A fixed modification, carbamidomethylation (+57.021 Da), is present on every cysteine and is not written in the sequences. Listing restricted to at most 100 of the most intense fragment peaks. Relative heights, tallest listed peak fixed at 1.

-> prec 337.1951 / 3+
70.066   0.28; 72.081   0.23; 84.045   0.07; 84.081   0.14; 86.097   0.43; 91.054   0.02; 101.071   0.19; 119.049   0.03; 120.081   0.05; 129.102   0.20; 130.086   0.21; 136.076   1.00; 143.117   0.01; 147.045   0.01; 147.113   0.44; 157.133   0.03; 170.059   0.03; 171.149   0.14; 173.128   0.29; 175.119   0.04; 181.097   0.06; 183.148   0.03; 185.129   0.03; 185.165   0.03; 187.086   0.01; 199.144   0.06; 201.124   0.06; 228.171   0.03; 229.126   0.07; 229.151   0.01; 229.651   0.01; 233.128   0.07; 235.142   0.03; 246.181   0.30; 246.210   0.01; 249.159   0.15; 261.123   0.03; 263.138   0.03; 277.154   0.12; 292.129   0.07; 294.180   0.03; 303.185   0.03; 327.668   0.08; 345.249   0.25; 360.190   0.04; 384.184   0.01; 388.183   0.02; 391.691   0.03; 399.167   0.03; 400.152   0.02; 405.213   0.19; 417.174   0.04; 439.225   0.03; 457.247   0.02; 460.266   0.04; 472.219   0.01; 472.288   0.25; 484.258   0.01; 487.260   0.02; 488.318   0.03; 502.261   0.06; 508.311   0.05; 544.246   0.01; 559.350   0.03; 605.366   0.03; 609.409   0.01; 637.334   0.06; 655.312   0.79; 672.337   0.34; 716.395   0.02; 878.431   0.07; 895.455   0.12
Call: LYQPYVVK [99%]
Calculated monoisotopic mass: 1008.5644 Da
Cleavages seen: 6 of 7
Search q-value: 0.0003
Observed mass: 1008.563 Da
Peak annotations:
m/z 147.113: y1
m/z 246.181: y2
m/z 345.249: y3
m/z 173.128: y3++
m/z 508.311: y4
m/z 605.366: y5
m/z 303.185: y5++
m/z 277.154: b2
m/z 405.213: b3
m/z 502.261: b4
m/z 129.102: y1-H2O
m/z 130.086: y1-NH3
m/z 228.171: y2-H2O
m/z 229.151: y2-NH3
m/z 716.395: y6-NH3
m/z 388.183: b3-NH3
m/z 484.258: b4-H2O
m/z 249.159: a2
m/z 171.149: int. VV-CO
m/z 199.144: int. VV
m/z 233.128: int. PY-CO
m/z 235.142: int. YV-CO
m/z 261.123: int. PY
m/z 263.138: int. YV
m/z 292.129: int. YQ
m/z 360.190: int. PYV
m/z 70.066: imm. P
m/z 72.081: imm. V
m/z 84.045: imm. Q-NH3
m/z 84.081: imm. K-NH3
m/z 86.097: imm. L/I
m/z 101.071: imm. Q
m/z 136.076: imm. Y

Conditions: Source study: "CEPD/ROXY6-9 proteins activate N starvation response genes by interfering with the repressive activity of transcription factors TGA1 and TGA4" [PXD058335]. The specimen is from Arabidopsis thaliana. Digest: trypsin. Note that the instrument was Q Exactive HF. Processing: isotope clusters collapsed and converted to charge 1; other peaks left as measured.